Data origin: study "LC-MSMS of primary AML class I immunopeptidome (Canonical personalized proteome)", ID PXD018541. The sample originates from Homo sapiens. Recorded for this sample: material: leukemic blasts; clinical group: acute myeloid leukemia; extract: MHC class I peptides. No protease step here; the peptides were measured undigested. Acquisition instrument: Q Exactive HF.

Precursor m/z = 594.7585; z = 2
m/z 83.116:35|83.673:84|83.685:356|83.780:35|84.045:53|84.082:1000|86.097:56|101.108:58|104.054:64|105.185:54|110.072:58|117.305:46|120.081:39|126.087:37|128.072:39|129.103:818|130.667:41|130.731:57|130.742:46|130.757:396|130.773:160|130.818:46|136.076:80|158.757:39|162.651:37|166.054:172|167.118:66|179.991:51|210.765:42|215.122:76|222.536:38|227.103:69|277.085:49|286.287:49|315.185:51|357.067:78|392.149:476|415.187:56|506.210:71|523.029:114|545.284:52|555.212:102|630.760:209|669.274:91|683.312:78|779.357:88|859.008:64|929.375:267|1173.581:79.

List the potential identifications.
KMMDKYPEM(+15.99) 99%

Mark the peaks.
y1+ +M(+15.99) 166.054 | y3+ +PE 392.149 | y4+ +Y 555.212 | y5+ +K 683.312 | y7+ +MD 929.375 | b4+ 506.210 | y2-H2O+ 277.085 | b6-H2O+ 779.357 | a1+ 101.108 | Imm-E-H2O 84.045 | Imm-K-NH3 84.082 | Imm-M 104.054 | Imm-Y 136.076

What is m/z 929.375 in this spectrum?
m/z 929.375, ion y7+, the last 7 residues (MDKYPEM), charge 1+.

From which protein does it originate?
Mast cell carboxypeptidase A (CPA3, P15088), residues 131 to 139.

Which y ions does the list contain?
y1, y3, y4, y5 and y7.